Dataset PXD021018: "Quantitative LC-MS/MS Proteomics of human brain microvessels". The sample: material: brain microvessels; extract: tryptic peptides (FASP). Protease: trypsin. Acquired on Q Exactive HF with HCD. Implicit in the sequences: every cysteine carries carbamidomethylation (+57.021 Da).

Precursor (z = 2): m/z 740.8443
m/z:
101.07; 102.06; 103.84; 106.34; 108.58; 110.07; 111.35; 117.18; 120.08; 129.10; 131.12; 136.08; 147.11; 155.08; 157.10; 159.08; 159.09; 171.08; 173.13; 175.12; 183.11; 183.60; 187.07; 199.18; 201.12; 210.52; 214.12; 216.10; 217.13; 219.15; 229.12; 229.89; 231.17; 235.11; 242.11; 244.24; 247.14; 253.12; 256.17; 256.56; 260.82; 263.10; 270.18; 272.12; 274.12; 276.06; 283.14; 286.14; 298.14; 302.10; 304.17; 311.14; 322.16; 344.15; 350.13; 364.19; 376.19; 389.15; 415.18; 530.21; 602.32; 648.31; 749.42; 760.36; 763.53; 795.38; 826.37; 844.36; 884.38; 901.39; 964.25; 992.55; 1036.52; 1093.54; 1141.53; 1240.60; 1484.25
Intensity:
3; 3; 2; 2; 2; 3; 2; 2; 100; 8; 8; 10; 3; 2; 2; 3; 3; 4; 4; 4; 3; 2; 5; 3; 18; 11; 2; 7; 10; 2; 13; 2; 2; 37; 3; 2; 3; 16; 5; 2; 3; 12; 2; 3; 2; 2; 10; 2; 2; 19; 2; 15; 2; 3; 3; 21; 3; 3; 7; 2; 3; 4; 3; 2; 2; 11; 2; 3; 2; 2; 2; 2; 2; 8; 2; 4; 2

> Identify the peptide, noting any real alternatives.
#1 GEDLDSQVGVIDFS | 99%

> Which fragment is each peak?
- imm(Q), 101.07
- imm(E), 102.06
- imm(F), 120.08
- int VG-28, 129.10
- int VG, 157.10
- a2, 159.08
- b2, 187.07
- int DL-28, 201.12
- int SQ, 216.10
- int DL, 229.12
- y2-18, 235.11
- y2, 253.12
- int VGV, 256.17
- int DF, 263.10
- int GVI, 270.18
- b3, 302.10
- int DLD, 344.15
- y3-18, 350.13
- int IDF, 376.19
- b4, 415.18
- b5, 530.21
- b8-18, 826.37
- b8, 844.36
- b9, 901.39

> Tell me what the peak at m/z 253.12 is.
The identity of the m/z 253.12 peak is y2: the last 2 residues (FS), charge 1+.

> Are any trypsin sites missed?
No site was missed.

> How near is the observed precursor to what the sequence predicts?
Taking 740.8437 as the calculated m/z, the error equals +0.8 ppm.

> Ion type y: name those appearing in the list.
y2.